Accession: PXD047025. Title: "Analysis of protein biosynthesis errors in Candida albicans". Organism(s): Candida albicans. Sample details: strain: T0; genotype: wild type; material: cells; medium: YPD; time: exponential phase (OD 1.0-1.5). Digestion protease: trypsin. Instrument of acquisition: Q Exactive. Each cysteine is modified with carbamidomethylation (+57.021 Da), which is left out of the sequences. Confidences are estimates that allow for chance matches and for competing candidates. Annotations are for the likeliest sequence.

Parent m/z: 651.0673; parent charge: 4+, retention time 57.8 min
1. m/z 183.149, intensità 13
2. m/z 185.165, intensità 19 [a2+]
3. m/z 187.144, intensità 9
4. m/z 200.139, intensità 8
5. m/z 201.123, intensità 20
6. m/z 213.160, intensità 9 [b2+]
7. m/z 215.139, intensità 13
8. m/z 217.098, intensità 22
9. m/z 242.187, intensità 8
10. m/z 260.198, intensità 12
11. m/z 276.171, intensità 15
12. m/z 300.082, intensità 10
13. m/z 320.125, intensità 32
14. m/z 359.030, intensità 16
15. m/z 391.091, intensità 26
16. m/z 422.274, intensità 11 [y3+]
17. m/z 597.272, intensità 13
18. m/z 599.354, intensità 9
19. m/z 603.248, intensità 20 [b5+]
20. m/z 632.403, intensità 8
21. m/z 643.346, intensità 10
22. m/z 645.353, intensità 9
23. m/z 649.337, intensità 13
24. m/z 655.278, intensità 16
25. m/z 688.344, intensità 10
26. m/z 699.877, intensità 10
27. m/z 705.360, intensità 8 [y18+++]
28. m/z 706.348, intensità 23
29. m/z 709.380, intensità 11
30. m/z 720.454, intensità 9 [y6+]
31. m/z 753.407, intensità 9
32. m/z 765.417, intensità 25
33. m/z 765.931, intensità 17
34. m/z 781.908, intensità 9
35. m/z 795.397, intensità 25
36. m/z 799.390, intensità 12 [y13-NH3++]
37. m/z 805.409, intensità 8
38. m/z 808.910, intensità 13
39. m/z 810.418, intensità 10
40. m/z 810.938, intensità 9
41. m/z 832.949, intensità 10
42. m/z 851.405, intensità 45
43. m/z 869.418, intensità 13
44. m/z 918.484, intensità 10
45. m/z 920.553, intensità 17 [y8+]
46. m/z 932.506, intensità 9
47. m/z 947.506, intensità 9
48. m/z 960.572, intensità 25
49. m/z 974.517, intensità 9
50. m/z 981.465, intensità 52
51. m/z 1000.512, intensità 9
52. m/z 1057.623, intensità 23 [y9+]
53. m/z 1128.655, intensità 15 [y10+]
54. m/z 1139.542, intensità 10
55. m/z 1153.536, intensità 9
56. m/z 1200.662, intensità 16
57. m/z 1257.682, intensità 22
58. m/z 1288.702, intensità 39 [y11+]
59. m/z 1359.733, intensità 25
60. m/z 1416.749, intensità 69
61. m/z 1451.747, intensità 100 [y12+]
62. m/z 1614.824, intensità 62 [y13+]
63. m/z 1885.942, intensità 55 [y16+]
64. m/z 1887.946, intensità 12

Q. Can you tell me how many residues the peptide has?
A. A total of 22 residues.

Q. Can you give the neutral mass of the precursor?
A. It is 2600.240 Da, since (m/z − 1.00728) × 4 gives that value.

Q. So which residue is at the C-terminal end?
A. Residue: lysine (K).

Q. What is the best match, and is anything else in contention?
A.
1) IVDCDLN(deam)GVYYCAHTVGQIFKK (confidence 95%)

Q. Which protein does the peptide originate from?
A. Sorbose reductase SOU1 (SOU1, P87219), residues 141 to 162.

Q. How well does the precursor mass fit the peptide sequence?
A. Theoretical m/z 651.0674; mass error -0.1 ppm.

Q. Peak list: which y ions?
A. y3, y6, y8, y9, y10, y11, y12, y13, y16 and y18.